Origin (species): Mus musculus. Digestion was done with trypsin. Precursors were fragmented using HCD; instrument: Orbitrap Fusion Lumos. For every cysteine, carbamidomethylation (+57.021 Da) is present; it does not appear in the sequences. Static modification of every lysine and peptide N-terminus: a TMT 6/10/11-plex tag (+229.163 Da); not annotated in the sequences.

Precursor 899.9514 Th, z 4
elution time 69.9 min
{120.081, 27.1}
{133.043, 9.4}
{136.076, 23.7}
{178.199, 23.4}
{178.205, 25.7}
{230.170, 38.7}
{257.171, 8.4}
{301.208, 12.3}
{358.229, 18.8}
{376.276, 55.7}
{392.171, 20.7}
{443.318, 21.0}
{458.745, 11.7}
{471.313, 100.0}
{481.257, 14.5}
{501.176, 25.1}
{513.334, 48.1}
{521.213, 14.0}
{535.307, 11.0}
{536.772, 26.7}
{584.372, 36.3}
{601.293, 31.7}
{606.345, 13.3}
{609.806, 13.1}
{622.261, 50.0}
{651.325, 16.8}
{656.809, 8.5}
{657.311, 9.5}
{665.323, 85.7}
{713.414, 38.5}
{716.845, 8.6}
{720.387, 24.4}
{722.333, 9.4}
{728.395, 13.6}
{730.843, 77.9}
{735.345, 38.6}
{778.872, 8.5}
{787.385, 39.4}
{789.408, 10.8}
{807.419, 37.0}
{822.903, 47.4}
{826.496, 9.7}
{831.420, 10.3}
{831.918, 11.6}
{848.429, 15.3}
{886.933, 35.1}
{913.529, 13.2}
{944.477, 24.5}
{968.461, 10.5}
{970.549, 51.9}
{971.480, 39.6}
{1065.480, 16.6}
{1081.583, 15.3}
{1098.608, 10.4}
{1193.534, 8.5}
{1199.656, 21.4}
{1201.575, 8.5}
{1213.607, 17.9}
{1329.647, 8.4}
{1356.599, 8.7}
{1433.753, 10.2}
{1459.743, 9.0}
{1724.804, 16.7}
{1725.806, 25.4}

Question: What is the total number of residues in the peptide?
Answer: The peptide is 28 residues long.

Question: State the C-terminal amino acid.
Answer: K (lysine).

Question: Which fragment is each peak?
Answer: y1 = 376.276 | y2 = 513.334 | y2^2 = 257.171 | y3 = 584.372 | y4 = 713.414 | y5 = 826.496 | y6 = 913.529 | y7 = 970.549 | y8 = 1098.608 | y9 = 1199.656 | y11 = 1433.753 | b1 = 301.208 | b3 = 535.307 | b4 = 606.345 | b5 = 720.387 | b6 = 807.419 | b7 = 944.477 | b8^2 = 536.772 | b9 = 1201.575 | b9^2 = 601.293 | b10 = 1329.647 | b10^2 = 665.323 | b11^2 = 730.843 | b12^2 = 787.385 | b13^2 = 822.903 | b14^2 = 886.933 | b15^2 = 968.461 | y8-NH3 = 1081.583 | b6-H2O = 789.408 | b10-NH3^2 = 656.809 | b11-NH3^2 = 722.333 | b12-NH3^2 = 778.872 | F immonium = 120.081 | Y immonium = 136.076 | whole tag = 230.170 | b10-NH3^2 iso1 = 657.311

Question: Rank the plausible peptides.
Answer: AYAANSHQEQMLAQYVESFTQGSIEAHK (prob. 99%)
Looks chimeric with: AGLPCQDLEFVQFHPTGIYGAGCLITEGCR/4 at m/z 899.69, with b2 = 358.229 | y3 = 392.171 | b3 = 471.313 | y4 = 521.213 | y5 = 622.261 | b5 = 728.395 | y6 = 735.345 | y7 = 848.429 | b7 = 971.480 | y9 = 1065.480 | y11 = 1193.534 | b9 = 1213.607 | y12 = 1356.599 | b11 = 1459.743 | y16 = 1724.804